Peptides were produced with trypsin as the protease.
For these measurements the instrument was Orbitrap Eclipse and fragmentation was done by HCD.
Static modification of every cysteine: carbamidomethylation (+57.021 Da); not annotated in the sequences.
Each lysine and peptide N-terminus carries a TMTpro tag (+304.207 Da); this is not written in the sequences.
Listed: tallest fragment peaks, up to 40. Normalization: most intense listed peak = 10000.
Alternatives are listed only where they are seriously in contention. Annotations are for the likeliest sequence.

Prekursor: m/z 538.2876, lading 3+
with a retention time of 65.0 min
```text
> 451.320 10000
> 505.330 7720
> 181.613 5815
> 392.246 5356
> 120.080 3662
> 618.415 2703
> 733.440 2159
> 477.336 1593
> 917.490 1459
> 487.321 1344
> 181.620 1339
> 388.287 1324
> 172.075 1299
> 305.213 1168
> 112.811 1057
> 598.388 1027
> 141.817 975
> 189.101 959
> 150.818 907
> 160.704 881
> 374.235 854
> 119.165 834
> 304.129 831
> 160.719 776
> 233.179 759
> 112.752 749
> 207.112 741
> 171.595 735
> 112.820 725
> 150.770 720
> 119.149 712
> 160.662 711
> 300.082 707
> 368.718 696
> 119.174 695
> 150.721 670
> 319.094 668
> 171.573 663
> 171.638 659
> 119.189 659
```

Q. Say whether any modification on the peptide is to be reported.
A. Yes. To report: phosphorylation on S6.

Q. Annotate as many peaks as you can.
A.
| m/z | ion |
|---|---|
| 120.080 | immonium F |
| 305.213 | tag ion |
| 392.246 | b1 |
| 451.320 | y1 |
| 477.336 | a2 |
| 487.321 | b2-18 |
| 505.330 | b2 |
| 598.388 | y2 |
| 618.415 | b3 |
| 733.440 | b4 |
| 917.490 | b6-98 |

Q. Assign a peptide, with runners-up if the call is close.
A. SILDDS[Phospho]FK
Estimated confidence: 99%

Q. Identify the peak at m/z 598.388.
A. The ion at m/z 598.388 is y2, corresponding to the last 2 residues (FK), charge 1+.